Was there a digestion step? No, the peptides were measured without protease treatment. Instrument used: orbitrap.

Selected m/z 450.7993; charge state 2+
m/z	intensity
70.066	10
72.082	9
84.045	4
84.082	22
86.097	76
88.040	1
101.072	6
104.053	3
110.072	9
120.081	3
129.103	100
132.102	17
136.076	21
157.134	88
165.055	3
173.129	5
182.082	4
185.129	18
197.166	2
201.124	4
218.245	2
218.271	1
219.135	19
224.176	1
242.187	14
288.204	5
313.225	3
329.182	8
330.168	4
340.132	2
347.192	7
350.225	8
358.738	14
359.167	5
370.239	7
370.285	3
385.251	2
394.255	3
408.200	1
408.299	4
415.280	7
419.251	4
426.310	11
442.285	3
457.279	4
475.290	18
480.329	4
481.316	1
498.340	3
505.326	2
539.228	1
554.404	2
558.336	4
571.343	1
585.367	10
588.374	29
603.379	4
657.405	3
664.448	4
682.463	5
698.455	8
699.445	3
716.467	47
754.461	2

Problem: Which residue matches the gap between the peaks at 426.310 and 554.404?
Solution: The gap is 128.094, which matches lysine (K), residue mass 128.095.

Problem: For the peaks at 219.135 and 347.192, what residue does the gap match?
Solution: A gap of 128.057 fits glutamine (Q), residue mass 128.059.

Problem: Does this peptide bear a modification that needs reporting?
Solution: Nope.

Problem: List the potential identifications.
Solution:
1. ALKLKQSL (99%)

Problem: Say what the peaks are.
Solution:
  84.045 imm. Q-NH3
  84.082 imm. K-NH3
  86.097 imm. L/I
  101.072 imm. Q
  132.102 y1
  157.134 a2
  185.129 b2
  201.124 y2-H2O
  219.135 y2
  242.187 internal LK
  313.225 b3
  329.182 y3-H2O
  330.168 y3-NH3
  347.192 y3
  350.225 y6-NH3 2+
  358.738 y6 2+
  370.285 internal KLK
  385.251 b7 2+
  408.299 b4-H2O
  415.280 y7 2+
  426.310 b4
  442.285 precursor-NH3 2+
  457.279 y4-H2O
  475.290 y4
  498.340 internal KLKQ
  554.404 b5
  571.343 y5-NH3
  588.374 y5
  664.448 b6-H2O
  682.463 b6
  698.455 y6-H2O
  699.445 y6-NH3
  716.467 y6

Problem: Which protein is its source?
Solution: Chromatin target of PRMT1 protein (CHTOP, Q9Y3Y2), residues 68 to 75.

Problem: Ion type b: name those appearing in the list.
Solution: b2, b3, b4, b5, b6 and b7.